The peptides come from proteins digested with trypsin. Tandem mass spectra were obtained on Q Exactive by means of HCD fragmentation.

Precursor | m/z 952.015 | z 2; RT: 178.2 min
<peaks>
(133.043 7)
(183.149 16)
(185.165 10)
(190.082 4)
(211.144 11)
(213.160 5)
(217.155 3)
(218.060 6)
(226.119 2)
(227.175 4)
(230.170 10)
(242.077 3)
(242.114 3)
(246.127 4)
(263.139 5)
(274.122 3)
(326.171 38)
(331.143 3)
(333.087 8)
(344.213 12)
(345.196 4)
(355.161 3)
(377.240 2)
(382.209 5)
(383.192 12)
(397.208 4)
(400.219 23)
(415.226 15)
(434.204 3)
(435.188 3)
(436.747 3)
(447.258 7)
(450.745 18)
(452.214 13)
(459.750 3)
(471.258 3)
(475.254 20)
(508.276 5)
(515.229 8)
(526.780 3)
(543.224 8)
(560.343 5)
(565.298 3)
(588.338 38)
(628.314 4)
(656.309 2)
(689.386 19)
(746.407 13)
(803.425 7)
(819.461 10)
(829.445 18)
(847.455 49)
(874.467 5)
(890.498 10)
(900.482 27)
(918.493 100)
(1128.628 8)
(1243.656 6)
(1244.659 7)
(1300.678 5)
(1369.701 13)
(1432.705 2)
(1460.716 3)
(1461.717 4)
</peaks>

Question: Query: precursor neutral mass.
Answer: It is 1902.015 Da, since (m/z − 1.00728) × 2 gives that value.

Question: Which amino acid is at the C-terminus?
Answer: V = valine.

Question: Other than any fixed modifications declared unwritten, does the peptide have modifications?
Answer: Yep: a TMT 6/10/11-plex tag on the N-terminus and carbamidomethylation on C12.

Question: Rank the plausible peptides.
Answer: (+229.16)-NMITGTAPLDGC(+57.02)ILVV
Match confidence: very high, 99%

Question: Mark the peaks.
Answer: 133.04: immonium C(cam), 183.15: int. PL-CO, 185.17: int. LV-CO, 211.14: int. PL, 213.16: int. LV, 217.16: y2, 218.06: int. GC(+57.02), 227.18: int. IL, 230.17: tag ion, 246.13: int. C(+57.02)I-CO, 274.12: int. C(+57.02)I, 326.17: int. PLD, 331.14: int. GC(+57.02)I, 333.09: int. DGC(+57.02), 344.21: b1, 383.19: int. PLDG, 397.21: int. APLD, 447.26: a2, 475.25: b2, 543.22: int. PLDGC(+57.02), 560.34: a3, 588.34: b3, 656.31: int. PLDGC(+57.02)I, 689.39: b4, 746.41: b5, 819.46: a6, 829.45: b6-H2O, 847.46: b6, 890.50: a7, 900.48: b7-H2O, 918.49: b7, 1128.63: b9, 1243.66: b10, 1244.66: b10 M+1, 1300.68: b11, 1432.71: a12, 1460.72: b12, 1461.72: b12 M+1

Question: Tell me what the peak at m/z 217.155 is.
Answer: Identity of m/z 217.155: y2 - the last 2 residues (VV), charge 1+.

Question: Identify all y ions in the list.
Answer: y2.